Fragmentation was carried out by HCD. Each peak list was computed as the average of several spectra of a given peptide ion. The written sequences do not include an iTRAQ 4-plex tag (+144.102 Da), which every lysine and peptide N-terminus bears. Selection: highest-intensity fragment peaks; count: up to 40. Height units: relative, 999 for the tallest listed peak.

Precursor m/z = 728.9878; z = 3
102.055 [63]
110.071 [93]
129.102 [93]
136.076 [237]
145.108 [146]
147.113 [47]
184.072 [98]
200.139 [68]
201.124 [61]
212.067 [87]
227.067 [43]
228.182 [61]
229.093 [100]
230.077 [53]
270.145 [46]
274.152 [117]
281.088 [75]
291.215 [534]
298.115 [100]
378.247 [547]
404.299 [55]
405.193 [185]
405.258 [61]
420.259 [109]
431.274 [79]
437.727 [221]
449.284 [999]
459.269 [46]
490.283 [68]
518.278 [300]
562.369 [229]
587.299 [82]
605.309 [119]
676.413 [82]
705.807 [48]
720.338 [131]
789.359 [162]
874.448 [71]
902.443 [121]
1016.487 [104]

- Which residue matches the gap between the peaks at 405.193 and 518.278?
  Taking the difference yields 113.085, in agreement with leucine or isoleucine (L/I), residue mass 113.084.

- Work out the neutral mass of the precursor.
  2183.942 Da, i.e. (m/z − 1.00728) × 3.

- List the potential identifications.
  EMLSDS(ph)LNNS(ph)NNIASK, secure, 99%

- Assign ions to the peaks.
  291.22 is y(1) | 378.25 is y(2) | 449.28 is y(3) | 562.37 is y(4) | 676.41 is y(5) | 274.15 is b(1) | 405.19 is b(2) | 518.28 is b(3) | 605.31 is b(4) | 720.34 is b(5) | 431.27 is y(3)-H2O | 587.30 is b(4)-H2O | 789.36 is b(6)-H3PO4 | 902.44 is b(7)-H3PO4 | 1016.49 is b(8)-H3PO4 | 490.28 is a(3) | 201.12 is internal LS | 229.09 is internal NN | 281.09 is internal S(ph)L | 102.06 is immonium E | 145.11 is intact tag

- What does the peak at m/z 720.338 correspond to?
  mz=720.338; ion=b(5); description=the first 5 residues (EMLSD), charge 1+

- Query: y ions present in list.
  y1, y2, y3, y4 and y5.

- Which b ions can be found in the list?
  b1, b2, b3, b4 and b5.